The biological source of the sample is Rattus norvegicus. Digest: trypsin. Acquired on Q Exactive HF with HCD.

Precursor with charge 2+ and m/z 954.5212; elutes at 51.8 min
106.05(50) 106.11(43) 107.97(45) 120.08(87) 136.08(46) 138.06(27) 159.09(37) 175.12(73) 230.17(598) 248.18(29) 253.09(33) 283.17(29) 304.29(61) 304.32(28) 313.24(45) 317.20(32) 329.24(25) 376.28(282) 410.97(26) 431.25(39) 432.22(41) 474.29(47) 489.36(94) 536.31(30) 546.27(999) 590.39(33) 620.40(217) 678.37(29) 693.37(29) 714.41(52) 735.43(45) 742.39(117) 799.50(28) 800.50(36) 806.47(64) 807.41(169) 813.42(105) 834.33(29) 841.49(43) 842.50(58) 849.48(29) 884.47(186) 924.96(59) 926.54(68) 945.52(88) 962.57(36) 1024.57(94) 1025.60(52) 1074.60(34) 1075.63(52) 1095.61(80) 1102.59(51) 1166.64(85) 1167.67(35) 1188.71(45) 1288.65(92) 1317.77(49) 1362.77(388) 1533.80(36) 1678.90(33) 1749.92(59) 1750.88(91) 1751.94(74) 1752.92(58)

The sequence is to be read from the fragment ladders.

The neutral mass is 1907.028 Da for the 2+ precursor at m/z 954.5212.

In the y series, reading runs from the C-terminus and begins at water plus a proton (19.018):
y1 376.28: +357.26 = K(+229.16)
y2 489.36: +113.08 = L/I
y3 620.40: +131.04 = M
y4 735.43: +115.03 = D
y5 806.47: +71.04 = A
y7 1024.57: +218.10 = a gap, perhaps A + F
y8 1095.61: +71.04 = A
y9 1166.64: +71.03 = A
y11 1362.77: +196.13 = a gap, perhaps P + V
Final y -> MH+: 545.27 = an unresolved gap

b ladder from the N-terminus, baseline proton = 1.007:
b1 317.20: +316.19 = S with the terminal +229.16
b2 431.25: +114.05 = N
b3 546.27: +115.02 = D
b5 742.39: +196.12 = a gap, perhaps P + V
b6 813.42: +71.03 = A
b7 884.47: +71.05 = A
b9 1102.59: +218.12 = a gap, perhaps A + F
b? 1288.65: +186.06 = a gap, perhaps W, or A + D, or E + G
Spacing between the final b ion and MH+ minus water: 601.37 = an unresolved gap

Combined: (tmt)-SND<196.12>AA<218.12>ADMLK(tmt). These steps give only the mass of each gap. Mass does not tell L from I, so L stands for either.

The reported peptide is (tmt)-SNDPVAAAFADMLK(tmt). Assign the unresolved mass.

196.12 = PV (calculated 196.121)
218.12 = AF (calculated 218.106)
Whole peptide: calculated 1907.023 Da, measured 1907.028.

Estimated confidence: 99%
Assignments: Imm-F (120.08), whole tag (230.17), b(1) (317.20), y(1) (376.28), b(2) (431.25), y(2) (489.36), b(3) (546.27), y(3) (620.40), y(4) (735.43), b(5) (742.39), y(5) (806.47), b(6) (813.42), b(7) (884.47), parent-H2O 2+ (945.52), y(7) (1024.57), y(8) (1095.61), b(9) (1102.59), y(9) (1166.64), b(11) (1288.65), y(11) (1362.77)